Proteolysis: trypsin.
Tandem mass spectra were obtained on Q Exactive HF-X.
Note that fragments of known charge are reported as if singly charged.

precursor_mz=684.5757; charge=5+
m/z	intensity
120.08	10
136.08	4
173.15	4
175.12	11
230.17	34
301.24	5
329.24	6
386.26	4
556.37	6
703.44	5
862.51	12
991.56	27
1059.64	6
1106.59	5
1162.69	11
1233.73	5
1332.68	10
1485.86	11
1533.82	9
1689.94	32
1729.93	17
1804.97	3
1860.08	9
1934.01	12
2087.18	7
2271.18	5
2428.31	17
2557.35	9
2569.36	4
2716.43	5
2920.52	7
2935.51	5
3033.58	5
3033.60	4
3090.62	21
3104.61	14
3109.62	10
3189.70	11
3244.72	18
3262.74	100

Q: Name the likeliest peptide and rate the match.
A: (tmt)-VGLGFFYK(tmt)DEDK(tmt)PEDEMAQK(tmt)R, probability 99%

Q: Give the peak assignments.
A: [(175.12, "y1"), (862.51, "y5"), (991.56, "y6"), (1106.59, "y7"), (1332.68, "y9"), (1689.94, "y10"), (1804.97, "y11"), (1934.01, "y12"), (2569.36, "y15"), (2716.43, "y16"), (2920.52, "y18"), (3033.60, "y19"), (3090.62, "y20"), (329.24, "b1"), (386.26, "b2"), (556.37, "b4"), (703.44, "b5"), (1485.86, "b9"), (1729.93, "b11"), (2087.18, "b12"), (2428.31, "b15"), (2557.35, "b16"), (301.24, "a1"), (120.08, "imm(F)"), (136.08, "imm(Y)"), (230.17, "intact tag")]

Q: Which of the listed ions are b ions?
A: b1, b2, b4, b5, b9, b11, b12, b15 and b16.

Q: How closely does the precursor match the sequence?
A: Calculated m/z: 684.5756; error: +0.2 ppm.